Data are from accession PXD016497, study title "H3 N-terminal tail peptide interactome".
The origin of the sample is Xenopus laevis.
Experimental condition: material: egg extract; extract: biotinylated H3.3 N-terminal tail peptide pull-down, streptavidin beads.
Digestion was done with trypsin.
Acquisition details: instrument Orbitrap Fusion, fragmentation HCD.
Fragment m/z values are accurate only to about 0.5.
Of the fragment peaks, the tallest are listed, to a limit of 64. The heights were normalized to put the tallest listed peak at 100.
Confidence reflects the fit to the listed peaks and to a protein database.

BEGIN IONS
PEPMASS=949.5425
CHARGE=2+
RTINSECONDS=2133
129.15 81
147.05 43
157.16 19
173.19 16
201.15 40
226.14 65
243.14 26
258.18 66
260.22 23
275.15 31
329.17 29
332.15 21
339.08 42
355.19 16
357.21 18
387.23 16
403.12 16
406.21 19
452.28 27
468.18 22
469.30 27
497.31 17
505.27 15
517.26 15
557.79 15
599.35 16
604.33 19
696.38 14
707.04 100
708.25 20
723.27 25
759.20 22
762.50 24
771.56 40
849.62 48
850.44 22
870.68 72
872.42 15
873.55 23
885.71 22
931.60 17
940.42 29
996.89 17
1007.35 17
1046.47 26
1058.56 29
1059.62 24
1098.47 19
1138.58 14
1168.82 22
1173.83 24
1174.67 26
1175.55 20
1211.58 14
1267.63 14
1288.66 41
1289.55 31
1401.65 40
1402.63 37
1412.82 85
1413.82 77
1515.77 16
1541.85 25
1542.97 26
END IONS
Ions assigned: 129.15 (y1-H2O) | 147.05 (y1) | 173.19 (a2) | 201.15 (b2) | 258.18 (b3) | 275.15 (y2) | 329.17 (a4) | 339.08 (b4-H2O) | 357.21 (b4) | 406.21 (y3) | 468.18 (b5-H2O) | 505.27 (y4) | 604.33 (y5) | 707.04 (y14++) | 771.56 (y15++) | 849.62 (y17++) | 873.55 (y8) | 940.42 (prec-H2O++) | 1058.56 (y10) | 1059.62 (y10 isotope) | 1412.82 (y14) | 1413.82 (y14 isotope) | 1541.85 (y15) | 1542.97 (y15 isotope)
Plausible peptides:
1. TVGVEPAADGKGVIVVMKK (very high)
Mods: none; Calculated mass: 1897.0707 Da; Error: -0.1 ppm; Matched intensity: 50%; Cleavages seen: 11 of 18; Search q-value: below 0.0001; Neutral mass: 1897.070 Da